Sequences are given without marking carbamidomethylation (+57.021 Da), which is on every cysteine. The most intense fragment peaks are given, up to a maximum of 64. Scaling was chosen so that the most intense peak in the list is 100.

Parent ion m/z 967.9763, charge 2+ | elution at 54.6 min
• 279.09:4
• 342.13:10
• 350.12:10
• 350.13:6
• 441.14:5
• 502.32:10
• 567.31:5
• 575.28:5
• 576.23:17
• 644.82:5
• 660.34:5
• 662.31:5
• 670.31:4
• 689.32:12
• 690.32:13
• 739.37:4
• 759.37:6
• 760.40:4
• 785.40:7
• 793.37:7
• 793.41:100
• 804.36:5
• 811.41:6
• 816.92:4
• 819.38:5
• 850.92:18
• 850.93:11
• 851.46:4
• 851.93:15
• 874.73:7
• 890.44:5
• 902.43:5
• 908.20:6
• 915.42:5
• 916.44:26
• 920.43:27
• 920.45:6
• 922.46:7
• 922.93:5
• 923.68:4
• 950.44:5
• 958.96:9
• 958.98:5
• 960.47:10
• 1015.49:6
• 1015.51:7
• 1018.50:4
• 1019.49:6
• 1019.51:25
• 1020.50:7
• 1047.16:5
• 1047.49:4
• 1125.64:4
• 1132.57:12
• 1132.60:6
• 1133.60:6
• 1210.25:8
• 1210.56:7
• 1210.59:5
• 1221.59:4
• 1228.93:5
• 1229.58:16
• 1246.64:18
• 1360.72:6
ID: AYDPEINLVCEELIEK
How sure: very high, 99%
Modified residues: only the fixed ones
Theoretical neutral mass: 1933.9343 Da
Mass error: +1.9 ppm
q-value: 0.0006
Protein: DUF211 domain-containing protein (NEF87_001726, A0ABY6HPU3)
Residues: 16-31
Species: Candidatus Lokiarchaeum
Precursor neutral mass: 1933.938 Da
Annotation:
int. DPE: 342.13
b3: 350.13
y4: 502.32
b5: 576.23
b6: 689.32
y6: 760.40
y13++: 793.41
y14++: 850.92
y7-H2O: 902.43
b8: 916.44
y7: 920.43
precursor-H2O++: 958.96
b9: 1015.51
y8: 1019.51
y9: 1132.60
y9 isotope: 1133.60
y10: 1246.64

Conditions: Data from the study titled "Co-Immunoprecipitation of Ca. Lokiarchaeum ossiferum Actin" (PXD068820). Source organism: Candidatus Lokiarchaeum ossiferum. Proteins were proteolysed with trypsin. The instrument was timsTOF HT.